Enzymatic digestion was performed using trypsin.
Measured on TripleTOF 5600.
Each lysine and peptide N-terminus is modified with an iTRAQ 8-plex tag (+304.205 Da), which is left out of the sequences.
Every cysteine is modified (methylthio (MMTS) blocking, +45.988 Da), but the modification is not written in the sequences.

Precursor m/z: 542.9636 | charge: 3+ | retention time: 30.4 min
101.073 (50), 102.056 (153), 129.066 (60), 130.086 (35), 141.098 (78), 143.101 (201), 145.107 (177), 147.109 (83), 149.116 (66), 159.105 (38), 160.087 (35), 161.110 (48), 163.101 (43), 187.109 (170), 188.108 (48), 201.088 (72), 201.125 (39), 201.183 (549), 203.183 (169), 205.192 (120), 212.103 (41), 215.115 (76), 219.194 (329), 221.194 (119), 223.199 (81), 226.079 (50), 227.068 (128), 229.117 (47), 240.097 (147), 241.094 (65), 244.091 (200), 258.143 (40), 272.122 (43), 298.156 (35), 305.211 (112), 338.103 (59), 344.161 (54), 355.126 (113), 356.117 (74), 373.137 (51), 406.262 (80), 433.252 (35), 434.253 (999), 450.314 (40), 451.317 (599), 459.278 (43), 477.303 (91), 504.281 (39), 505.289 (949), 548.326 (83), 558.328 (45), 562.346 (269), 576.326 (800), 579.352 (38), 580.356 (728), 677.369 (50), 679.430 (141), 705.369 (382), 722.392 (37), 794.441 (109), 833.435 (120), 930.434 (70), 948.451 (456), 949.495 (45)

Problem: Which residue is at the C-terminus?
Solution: It is lysine (K).

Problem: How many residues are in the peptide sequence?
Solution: 9 residues.

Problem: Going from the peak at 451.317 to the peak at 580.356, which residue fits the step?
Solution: With a residue mass of 129.043, glutamate (E) matches the gap of 129.039.

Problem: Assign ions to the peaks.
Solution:
b1	434.25
b2	505.29
b3	576.33
y2	580.36
y1	451.32
b6	948.45
b4	705.37
y2-H2O	562.35
internal QD	244.09
y3	679.43
b5	833.44
whole tag	305.21
a3	548.33
a1	406.26
b6-H2O	930.43
a4	677.37
internal VE	229.12
internal AAE	272.12

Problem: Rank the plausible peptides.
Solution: EAAEQDVEK (99%)